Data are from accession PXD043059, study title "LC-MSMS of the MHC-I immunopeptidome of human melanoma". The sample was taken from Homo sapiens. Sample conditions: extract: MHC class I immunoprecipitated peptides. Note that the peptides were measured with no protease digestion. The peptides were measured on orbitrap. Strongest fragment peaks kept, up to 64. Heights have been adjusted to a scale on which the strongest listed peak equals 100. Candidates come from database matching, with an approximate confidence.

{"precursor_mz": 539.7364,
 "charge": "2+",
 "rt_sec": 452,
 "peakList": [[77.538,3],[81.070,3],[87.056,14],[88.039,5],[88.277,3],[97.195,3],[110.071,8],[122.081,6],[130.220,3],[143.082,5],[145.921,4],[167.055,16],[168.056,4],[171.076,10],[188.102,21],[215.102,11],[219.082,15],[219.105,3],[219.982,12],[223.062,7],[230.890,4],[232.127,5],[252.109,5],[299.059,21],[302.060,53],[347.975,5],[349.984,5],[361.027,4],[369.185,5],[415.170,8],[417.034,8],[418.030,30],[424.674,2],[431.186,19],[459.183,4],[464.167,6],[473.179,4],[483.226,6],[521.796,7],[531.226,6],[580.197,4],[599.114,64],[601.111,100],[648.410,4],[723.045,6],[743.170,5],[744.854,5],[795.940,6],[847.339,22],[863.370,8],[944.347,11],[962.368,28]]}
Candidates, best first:
#1 NTDQHNHNV - 99%
Mods: none | Calculated mass: 1077.4588 Da | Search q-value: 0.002 | Organism: Homo sapiens
Peak identities:
847.34: b7
188.10: a2
431.19: a4
87.06: a1
944.35: b8-NH3
215.10: y2-NH3
415.17: b7-H2O++
863.37: y7
110.07: imm. H
531.23: precursor-NH3++
483.23: y4
88.04: imm. D
369.19: y3
232.13: y2
459.18: b4